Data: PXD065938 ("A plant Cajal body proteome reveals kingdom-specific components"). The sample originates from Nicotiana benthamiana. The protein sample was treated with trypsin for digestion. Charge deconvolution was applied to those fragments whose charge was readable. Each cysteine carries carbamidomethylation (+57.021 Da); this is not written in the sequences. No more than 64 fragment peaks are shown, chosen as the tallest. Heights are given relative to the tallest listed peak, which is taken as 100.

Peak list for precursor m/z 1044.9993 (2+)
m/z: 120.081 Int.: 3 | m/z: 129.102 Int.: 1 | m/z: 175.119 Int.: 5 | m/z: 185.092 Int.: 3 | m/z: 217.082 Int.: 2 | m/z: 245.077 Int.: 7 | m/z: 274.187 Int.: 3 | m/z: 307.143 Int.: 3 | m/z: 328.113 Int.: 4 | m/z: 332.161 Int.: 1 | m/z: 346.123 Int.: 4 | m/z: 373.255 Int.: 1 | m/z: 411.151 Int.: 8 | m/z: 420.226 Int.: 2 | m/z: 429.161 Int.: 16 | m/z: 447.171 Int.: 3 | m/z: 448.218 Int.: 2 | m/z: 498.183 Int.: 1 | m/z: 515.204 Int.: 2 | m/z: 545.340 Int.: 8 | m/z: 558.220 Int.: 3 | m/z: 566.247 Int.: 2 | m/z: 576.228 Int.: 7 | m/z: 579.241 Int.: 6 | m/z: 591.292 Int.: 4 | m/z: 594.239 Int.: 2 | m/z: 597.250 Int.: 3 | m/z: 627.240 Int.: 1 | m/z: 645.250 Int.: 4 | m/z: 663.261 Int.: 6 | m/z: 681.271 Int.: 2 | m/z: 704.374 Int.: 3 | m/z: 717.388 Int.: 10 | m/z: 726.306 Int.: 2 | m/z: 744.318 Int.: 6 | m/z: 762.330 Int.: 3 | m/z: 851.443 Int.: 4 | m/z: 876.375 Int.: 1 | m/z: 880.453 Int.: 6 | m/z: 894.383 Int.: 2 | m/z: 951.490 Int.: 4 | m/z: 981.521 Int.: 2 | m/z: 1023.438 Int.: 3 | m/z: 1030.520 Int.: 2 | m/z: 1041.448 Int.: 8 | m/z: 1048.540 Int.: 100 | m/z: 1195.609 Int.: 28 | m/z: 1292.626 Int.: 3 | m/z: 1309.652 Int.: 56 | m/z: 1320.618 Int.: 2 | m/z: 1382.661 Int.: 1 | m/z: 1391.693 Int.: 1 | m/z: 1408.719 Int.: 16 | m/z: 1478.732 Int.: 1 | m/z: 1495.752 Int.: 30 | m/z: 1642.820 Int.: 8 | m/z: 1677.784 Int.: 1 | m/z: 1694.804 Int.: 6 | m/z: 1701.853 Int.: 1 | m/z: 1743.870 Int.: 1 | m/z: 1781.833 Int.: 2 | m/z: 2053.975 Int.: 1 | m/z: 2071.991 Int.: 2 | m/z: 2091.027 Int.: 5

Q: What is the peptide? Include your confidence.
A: DETTFSVNFPAYGDTAVVR (0.99)

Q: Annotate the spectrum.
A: 175.119: y1 | 274.187: y2 | 373.255: y3 | 545.340: y5 | 717.388: y7 | 880.453: y8 | 951.490: y9 | 1048.540: y10 | 1195.609: y11 | 1309.652: y12 | 1408.719: y13 | 1495.752: y14 | 1642.820: y15 | 1743.870: y16 | 245.077: b2 | 346.123: b3 | 447.171: b4 | 594.239: b5 | 681.271: b6 | 894.383: b8 | 1041.448: b9 | 1030.520: y10-H2O | 1292.626: y12-NH3 | 1391.693: y13-NH3 | 1478.732: y14-NH3 | 328.113: b3-H2O | 429.161: b4-H2O | 576.228: b5-H2O | 663.261: b6-H2O | 762.330: b7-H2O | 876.375: b8-H2O | 1023.438: b9-H2O | 217.082: a2 | 566.247: a5 | 332.161: int(PAY) | 448.218: int(FSVN) | 120.081: Imm-F

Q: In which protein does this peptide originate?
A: Uncharacterized protein LOC104213337 isoform X1 (LOC104213337, A0A1U7VGZ6, Nicotiana sylvestris), residues 1830 to 1848 (not unique: other genes encoding it, 1).

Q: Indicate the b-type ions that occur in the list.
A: b2, b3, b4, b5, b6, b8 and b9.

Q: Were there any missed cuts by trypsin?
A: Missed sites: 0.

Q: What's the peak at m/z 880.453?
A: Peak m/z 880.453 -> y8: the last 8 residues (YGDTAVVR), charge 1+.